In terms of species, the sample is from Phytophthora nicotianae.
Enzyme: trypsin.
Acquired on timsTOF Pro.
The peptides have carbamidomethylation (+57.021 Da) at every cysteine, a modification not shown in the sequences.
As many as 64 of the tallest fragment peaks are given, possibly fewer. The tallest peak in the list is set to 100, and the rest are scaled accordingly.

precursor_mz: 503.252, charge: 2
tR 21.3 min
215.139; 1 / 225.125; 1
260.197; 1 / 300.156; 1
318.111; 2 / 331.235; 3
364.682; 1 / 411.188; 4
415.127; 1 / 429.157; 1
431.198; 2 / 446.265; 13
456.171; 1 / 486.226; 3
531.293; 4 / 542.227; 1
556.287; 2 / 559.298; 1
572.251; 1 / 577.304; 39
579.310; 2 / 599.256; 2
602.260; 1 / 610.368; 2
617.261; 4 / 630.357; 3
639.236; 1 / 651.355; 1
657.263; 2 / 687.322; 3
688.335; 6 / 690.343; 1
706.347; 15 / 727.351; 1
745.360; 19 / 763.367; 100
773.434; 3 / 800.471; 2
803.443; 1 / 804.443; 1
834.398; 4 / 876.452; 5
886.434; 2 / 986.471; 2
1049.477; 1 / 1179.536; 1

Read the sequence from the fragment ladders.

Neutral precursor mass: 1004.489 Da, from m/z 503.252 at charge 2+.

We read the y series from the C-terminus, starting from water plus a proton (19.018):
y2 260.197: +241.179 = a gap that fits K + L/I (order open)
y3 331.235: +71.038 = A
y4 446.265: +115.030 = D
y5 577.304: +131.039 = M
y6 706.347: +129.043 = E
y7 763.367: +57.020 = G
y8 876.452: +113.085 = L/I
Interval from the last y ion to the full peptide (MH+): 129.04 = E

Together the steps give ELGEMDA<gap 241.179>, with each open stretch written as its mass. Leu and Ile weigh the same, so both are written L.

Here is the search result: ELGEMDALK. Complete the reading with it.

LK accounts for the 241.179 gap (calc. 241.179).
Its calculated mass is 1004.485 Da, and the precursor gives 1004.489.

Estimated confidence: 0.99
Annotated peaks:
- 260.20: y2 +LK
- 331.24: y3 +A
- 446.27: y4 +D
- 577.30: y5 +M
- 706.35: y6 +E
- 763.37: y7 +G
- 876.45: y8 +L
- 300.16: b3 +ELG
- 559.30: y5-H2O
- 688.34: y6-H2O
- 745.36: y7-H2O
- 225.13: b2-H2O
- 411.19: b4-H2O
- 542.23: b5-H2O
- 657.26: b6-H2O
- 215.14: a2
- 318.11: int. GEM
- 431.20: int. LGEM